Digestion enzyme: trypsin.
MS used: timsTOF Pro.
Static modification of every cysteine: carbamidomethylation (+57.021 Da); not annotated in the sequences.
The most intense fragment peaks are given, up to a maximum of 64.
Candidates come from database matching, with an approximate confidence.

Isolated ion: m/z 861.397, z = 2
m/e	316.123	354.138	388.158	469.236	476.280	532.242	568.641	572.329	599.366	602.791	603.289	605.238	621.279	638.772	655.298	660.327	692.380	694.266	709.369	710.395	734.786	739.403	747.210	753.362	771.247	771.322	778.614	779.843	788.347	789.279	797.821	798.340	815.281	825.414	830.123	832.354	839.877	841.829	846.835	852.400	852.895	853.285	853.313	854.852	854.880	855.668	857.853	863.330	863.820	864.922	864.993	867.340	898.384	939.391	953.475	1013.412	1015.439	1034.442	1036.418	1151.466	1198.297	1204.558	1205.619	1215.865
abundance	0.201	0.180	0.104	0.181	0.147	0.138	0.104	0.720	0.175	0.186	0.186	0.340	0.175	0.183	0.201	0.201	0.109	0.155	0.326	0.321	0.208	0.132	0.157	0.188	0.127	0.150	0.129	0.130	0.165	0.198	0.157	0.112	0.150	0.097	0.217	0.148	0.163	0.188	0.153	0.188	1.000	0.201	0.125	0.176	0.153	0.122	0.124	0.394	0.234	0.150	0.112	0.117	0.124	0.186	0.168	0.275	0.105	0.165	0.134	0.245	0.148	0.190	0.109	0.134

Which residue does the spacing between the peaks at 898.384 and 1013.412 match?
The gap is 115.028, which matches aspartate (D), residue mass 115.027.

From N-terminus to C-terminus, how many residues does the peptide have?
Residue count: 15.

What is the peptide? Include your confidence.
TDTSLHDQDHPTLNK
Match confidence: 0.99

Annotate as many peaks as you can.
572.329	y5+
1204.558	y10+
602.791	y10++
753.362	y13++
655.298	b6+
898.384	b8+
1013.412	b9+
788.347	b14++
779.843	b14-NH3++
852.400	p-H2O++
852.895	p-NH3++
603.289	y10++ isotope